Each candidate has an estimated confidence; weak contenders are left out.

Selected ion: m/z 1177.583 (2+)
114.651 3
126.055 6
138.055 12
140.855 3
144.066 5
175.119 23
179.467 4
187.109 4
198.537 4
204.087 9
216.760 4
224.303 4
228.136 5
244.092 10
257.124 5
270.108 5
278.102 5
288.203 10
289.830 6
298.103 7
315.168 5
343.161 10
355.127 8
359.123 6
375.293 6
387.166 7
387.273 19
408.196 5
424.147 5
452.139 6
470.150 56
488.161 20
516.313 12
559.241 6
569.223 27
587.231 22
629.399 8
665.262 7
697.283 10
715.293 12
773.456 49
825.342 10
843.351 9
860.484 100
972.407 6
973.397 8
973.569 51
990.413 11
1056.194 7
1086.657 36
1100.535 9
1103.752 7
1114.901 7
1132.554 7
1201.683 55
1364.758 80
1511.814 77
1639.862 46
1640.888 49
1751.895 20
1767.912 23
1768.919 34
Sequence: EDAGDVQQFYDLLSGSLEVIR
Certainty: 99%
Other candidates: nothing close
Modifications: none
Molecular formula: C103H160N26O37
Theoretical neutral mass: 2353.1438 Da
Backbone bonds with an ion: 15 of 20
Source protein: Nuclear receptor subfamily 4immunitygroup A member 1 (NR4A1, P22736)
Species: Homo sapiens
Residues whose order the peaks leave open: E1-D5, G15-S16
Peak identities: y8 = 860.48 | y12 = 1364.76 | y13 = 1511.81 | b5-H2O = 470.15 | y11 = 1201.68 | y9 = 973.57 | y7 = 773.46 | y14 = 1639.86 | y10 = 1086.66 | y15 isotope = 1768.92 | b6-H2O = 569.22 | y15 = 1767.91 | y1 = 175.12 | b6 = 587.23 | b5 = 488.16 | y3 = 387.27 | y4 = 516.31 | b7 = 715.29 | b9 = 990.41 | b7-H2O = 697.28 | int. DAG = 244.09 | y2 = 288.20 | int. DVQ = 343.16 | b8-H2O = 825.34 | b8 = 843.35 | b4-H2O = 355.13 | b9-NH3 = 973.40 | y5 = 629.40 | b3-H2O = 298.10 | b9-H2O = 972.41 | a6 = 559.24 | int. DAGD = 359.12 | int. QQ = 257.12 | int. VQ = 228.14

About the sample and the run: Species sampled: Homo sapiens. Proteins were subjected to digestion with trypsin. Method used for fragmentation: HCD.